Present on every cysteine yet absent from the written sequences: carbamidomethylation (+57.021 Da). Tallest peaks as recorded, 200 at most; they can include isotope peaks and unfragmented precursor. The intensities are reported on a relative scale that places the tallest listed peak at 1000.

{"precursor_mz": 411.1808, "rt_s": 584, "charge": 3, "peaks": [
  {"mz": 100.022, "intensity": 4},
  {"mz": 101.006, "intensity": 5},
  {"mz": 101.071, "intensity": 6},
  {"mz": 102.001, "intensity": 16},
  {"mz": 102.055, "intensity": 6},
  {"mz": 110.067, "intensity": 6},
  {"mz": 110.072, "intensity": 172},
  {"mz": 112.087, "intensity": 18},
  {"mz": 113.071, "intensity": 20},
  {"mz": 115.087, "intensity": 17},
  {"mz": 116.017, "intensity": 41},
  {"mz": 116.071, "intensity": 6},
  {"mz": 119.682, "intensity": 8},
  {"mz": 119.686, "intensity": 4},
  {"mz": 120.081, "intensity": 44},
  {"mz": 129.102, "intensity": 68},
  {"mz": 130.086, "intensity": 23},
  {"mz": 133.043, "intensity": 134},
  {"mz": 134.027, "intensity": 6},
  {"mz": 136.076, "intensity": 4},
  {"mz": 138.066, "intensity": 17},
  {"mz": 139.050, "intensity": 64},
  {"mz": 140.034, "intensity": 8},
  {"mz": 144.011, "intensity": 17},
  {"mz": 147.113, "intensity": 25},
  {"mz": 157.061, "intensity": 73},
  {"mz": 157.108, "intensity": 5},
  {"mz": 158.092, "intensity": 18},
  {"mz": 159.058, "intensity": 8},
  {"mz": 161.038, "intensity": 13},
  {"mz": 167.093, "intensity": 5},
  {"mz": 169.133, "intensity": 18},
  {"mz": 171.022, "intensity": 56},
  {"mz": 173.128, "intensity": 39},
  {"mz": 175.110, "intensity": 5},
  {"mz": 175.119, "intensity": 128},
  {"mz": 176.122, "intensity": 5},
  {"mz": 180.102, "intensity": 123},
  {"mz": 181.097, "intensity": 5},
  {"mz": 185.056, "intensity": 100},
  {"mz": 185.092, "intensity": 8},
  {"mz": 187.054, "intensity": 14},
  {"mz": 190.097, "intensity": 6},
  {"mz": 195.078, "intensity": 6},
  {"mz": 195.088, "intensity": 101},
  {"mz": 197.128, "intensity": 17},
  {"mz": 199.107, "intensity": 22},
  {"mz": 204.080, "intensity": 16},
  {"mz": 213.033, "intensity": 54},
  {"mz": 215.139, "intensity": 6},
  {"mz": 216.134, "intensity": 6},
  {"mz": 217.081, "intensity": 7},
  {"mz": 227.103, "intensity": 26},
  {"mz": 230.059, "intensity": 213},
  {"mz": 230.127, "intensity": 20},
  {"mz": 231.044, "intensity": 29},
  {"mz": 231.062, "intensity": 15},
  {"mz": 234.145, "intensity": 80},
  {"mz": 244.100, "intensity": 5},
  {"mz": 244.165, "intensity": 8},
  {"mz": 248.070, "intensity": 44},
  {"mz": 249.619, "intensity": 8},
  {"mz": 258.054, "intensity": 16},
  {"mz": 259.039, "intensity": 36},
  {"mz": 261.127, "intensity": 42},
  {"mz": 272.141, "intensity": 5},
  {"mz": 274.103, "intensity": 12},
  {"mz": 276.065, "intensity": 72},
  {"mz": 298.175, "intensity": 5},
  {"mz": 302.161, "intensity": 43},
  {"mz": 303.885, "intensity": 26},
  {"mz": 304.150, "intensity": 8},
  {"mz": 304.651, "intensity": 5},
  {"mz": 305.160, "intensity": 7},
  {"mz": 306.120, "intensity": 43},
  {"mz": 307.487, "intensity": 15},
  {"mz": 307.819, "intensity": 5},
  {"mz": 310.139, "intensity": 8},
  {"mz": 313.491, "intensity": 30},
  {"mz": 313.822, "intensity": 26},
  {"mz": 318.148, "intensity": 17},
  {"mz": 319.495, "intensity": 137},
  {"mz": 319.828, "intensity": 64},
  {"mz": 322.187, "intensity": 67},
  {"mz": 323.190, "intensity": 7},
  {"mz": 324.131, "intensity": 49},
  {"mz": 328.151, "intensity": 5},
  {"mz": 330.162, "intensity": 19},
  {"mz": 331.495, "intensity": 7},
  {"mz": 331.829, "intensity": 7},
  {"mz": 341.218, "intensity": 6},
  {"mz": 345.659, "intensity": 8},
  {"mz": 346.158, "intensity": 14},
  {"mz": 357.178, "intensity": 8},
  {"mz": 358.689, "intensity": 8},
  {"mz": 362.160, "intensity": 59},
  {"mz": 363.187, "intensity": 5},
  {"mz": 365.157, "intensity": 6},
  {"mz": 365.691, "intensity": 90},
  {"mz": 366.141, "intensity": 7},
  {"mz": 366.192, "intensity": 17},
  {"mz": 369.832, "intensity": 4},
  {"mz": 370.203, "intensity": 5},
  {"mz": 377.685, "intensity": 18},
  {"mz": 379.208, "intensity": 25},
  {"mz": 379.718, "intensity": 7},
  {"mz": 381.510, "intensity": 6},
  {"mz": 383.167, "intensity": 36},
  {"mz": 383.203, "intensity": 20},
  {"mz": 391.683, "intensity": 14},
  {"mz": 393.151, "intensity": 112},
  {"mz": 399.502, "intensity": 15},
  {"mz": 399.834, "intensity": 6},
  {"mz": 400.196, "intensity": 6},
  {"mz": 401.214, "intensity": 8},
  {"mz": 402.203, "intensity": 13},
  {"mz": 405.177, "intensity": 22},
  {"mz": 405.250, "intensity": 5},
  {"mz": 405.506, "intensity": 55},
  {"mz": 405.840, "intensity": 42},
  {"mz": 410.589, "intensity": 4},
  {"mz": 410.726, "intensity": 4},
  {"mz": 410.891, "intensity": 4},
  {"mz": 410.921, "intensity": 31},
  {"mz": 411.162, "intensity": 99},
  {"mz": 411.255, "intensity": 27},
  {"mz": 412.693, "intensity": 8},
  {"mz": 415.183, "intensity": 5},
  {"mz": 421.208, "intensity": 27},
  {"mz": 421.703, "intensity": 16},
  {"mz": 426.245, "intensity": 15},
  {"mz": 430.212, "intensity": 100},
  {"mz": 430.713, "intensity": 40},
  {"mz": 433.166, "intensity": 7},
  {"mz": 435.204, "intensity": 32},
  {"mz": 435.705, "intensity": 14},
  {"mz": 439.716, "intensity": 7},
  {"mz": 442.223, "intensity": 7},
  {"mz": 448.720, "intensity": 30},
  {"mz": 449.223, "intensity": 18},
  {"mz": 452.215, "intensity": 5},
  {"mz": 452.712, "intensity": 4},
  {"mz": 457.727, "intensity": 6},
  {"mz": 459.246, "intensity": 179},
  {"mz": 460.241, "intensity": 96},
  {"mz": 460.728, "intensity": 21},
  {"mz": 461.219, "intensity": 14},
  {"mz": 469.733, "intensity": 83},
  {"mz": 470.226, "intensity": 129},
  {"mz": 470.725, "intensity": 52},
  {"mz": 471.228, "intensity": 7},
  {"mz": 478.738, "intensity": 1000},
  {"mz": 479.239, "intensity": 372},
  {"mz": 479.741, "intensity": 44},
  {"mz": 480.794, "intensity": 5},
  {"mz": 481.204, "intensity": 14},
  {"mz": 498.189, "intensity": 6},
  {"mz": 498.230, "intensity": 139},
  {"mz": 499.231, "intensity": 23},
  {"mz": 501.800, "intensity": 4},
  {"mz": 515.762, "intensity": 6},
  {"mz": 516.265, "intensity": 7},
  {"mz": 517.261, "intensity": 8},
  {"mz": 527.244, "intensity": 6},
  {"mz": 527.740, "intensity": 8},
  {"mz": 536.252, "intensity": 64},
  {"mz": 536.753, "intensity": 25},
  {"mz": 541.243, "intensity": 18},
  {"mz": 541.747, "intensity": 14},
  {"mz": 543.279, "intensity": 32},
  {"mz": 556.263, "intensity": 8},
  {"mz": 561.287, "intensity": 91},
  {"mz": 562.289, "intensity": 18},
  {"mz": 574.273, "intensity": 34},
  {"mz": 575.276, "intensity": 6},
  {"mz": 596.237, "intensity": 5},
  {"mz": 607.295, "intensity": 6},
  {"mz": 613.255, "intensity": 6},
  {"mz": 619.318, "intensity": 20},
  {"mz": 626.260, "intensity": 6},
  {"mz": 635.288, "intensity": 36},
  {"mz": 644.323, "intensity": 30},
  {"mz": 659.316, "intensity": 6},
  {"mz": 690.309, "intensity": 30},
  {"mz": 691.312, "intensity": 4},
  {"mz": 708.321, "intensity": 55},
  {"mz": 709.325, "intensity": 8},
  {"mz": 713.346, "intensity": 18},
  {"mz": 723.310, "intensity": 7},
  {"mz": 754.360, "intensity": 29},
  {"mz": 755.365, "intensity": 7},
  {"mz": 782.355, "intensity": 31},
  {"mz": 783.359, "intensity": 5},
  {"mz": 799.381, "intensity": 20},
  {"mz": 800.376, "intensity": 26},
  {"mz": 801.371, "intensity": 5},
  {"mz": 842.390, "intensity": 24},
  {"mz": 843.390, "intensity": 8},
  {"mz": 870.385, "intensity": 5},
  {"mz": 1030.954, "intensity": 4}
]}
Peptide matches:
* CDPERDHFR, near certain, 99%
Modifications: only the fixed ones; Calculated mass: 1230.5200 Da; Explained intensity: 54%; Taxon: Homo sapiens; Observed mass: 1230.521 Da
Peak assignments:
- y7^2, 478.738
- y7^2+i, 479.239
- y3, 459.246
- H immonium, 110.072
- int. DPER, 498.230
- y7^3, 319.495
- a1, 133.043
- y7-NH3^2, 470.226
- y1, 175.119
- y6^2, 430.212
- y5^2, 365.691
- y7-H2O^2, 469.733
- b2, 276.065
- y2, 322.187
- y7^3+i, 319.828
- y8^2, 536.252
- precursor-NH3^3, 405.506
- y7-NH3^2+i, 470.725
- F immonium, 120.081
- a2, 248.070
- y7^2+2i, 479.741
- precursor-NH3^3+i, 405.840
- y6^2+i, 430.713
- int. PERDH, 635.288
- y4, 574.273
- int. PERDHF, 782.355
- y6-H2O^2, 421.208
- int. PE, 227.103
- y8^2+i, 536.753
- y6-NH3, 842.390
- int. DPER+i, 499.231
- int. PE-CO, 199.107
- precursor-H2O^3, 405.177
- int. PER, 383.203
- y3^2, 230.127
- y5-NH3, 713.346
- R-NH3 immonium, 112.087
- y1-NH3, 158.092
- y5^2+i, 366.192
- b2-H2O, 258.054
- y6-NH3^2, 421.703
- y6-NH3+i, 843.390
- y5-NH3^2, 357.178
- y8-NH3^2, 527.740
- y4-H2O, 556.263
- y3-NH3, 442.223
- y2-NH3, 305.160
- y2+i, 323.190
- y7-NH3^2+2i, 471.228
- E immonium, 102.055
- y8-H2O^2, 527.244
- y4+i, 575.276
- int. PERDHF+i, 783.359
- y1-H2O, 157.108
- y1+i, 176.122

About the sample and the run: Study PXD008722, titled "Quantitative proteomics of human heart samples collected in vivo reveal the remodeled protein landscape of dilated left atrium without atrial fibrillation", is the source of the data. Sample: Homo sapiens. Experimental condition: material: right atrium biopsy; clinical group: mitral valve regurgitation; fraction: 7. Protease for the digest: trypsin. Mass spectrometer: Q Exactive. Fragmentation method: HCD.